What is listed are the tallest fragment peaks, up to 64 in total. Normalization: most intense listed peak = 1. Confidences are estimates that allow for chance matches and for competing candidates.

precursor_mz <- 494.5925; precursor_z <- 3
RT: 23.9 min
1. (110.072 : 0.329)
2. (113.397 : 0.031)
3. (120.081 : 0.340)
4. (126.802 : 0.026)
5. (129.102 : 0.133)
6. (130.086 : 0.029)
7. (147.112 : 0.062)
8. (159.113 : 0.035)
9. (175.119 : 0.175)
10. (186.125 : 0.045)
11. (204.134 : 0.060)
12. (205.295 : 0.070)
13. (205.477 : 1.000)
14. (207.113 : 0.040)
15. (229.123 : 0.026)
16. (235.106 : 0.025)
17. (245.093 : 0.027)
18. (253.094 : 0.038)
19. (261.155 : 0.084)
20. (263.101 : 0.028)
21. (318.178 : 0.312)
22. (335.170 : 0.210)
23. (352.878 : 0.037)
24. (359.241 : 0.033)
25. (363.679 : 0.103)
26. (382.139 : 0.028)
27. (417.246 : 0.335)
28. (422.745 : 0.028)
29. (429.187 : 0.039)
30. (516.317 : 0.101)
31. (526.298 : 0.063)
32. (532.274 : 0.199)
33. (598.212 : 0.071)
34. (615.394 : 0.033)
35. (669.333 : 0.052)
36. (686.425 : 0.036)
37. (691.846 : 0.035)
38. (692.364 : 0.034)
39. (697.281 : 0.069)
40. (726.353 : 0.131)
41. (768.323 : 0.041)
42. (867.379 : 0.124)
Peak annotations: {"y1 +K": 147.112, "y2 +G": 204.134, "y3 +G": 261.155, "y4 +G": 318.178, "y5 +V": 417.246, "y6 +V": 516.317, "y7 +V": 615.394, "y8 +A": 686.425, "y11²⁺ +HEV": 526.298, "y14²⁺ +SED": 691.846, "b6": 697.281, "b8 +VA": 867.379, "y1-H2O": 129.102, "y1-NH3": 130.086, "y2-H2O": 186.125, "a2": 159.113, "internal-EDH": 382.139, "immonium H": 110.072}
Proposed sequence: VSEDHEVAVVVGGGK
Conf.: confident, 99%
Runners-up: -
Mods: none
Theoretical neutral mass: 1480.7522 Da
Precursor error: +2.4 ppm
Organism: Pyrococcus furiosus
Residues whose order the peaks leave open: S2-D4, H5-E6

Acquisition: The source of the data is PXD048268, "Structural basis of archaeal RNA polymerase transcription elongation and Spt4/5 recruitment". The sample was sourced from Pyrococcus furiosus. His-tag pulldown on MagneHis beads from lysed cells, acetone precipitation, SDS-PAGE with 23 gel slices, in-gel trypsin digestion, C18 nanoLC, Q Exactive HF DDA Top30; Mascot-merged results per lane. The sample: material: His-tag affinity eluate from cell lysate; genotype: His-tagged rpoD (RNA polymerase subunit D); treatment: pulldown bait: His-tagged RNA polymerase; time: 12 hours growth; medium: half-strength SME with yeast extract, peptone, pyruvate; setting: 95 °C, anaerobic. Peptides were produced with trypsin as the protease. What were the spectra measured on? Q Exactive HF.